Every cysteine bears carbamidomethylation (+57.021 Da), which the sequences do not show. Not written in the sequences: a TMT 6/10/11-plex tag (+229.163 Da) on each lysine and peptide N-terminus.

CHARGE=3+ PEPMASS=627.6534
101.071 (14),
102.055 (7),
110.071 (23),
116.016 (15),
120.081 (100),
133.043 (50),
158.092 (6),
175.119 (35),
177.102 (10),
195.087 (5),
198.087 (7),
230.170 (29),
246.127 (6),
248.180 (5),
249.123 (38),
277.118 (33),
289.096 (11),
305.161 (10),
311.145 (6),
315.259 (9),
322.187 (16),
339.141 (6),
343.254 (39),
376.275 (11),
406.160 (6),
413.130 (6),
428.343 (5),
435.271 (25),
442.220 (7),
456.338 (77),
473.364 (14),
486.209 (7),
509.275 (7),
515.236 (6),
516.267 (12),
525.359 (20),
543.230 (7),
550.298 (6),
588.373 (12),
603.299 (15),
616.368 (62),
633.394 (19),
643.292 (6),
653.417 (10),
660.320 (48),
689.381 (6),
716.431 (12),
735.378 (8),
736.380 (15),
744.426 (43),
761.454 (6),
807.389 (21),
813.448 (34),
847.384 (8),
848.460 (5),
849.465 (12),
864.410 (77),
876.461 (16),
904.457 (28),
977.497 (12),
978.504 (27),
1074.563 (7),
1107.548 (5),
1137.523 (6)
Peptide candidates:
- LLCQCLGFGSGHFR [99%]
Modifications: only the fixed ones
Precursor error: -0.2 ppm
Explained intensity: 68%
Bonds covered: 12 of 13
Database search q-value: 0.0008
Species: Homo sapiens
Explained peaks: 175.119 y1, 322.187 y2, 516.267 y4, 603.299 y5, 660.320 y6, 807.389 y7, 864.410 y8, 977.497 y9, 1137.523 y10, 343.254 b1, 456.338 b2, 616.368 b3, 744.426 b4, 904.457 b5, 1074.563 b7, 158.092 y1-NH3, 305.161 y2-NH3, 442.220 y3-NH3, 643.292 y6-NH3, 847.384 y8-NH3, 315.259 a1, 428.343 a2, 588.373 a3, 716.431 a4, 876.461 a5, 195.087 int. GH, 289.096 int. CQ, 339.141 int. GSGH, 101.071 Q immonium, 110.071 H immonium, 120.081 F immonium, 133.043 C(cam) immonium, 230.170 whole tag

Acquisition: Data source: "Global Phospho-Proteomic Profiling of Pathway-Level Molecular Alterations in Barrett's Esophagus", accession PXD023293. The sample material stems from Homo sapiens. Sample conditions: material: esophageal biopsy; multiplexed: Barrett's esophagus, paired adjacent normal and non-Barrett's control biopsies. Proteins were digested with trypsin. Acquired on Q Exactive HF-X. The software merged each recognised isotope cluster into one peak at charge 1.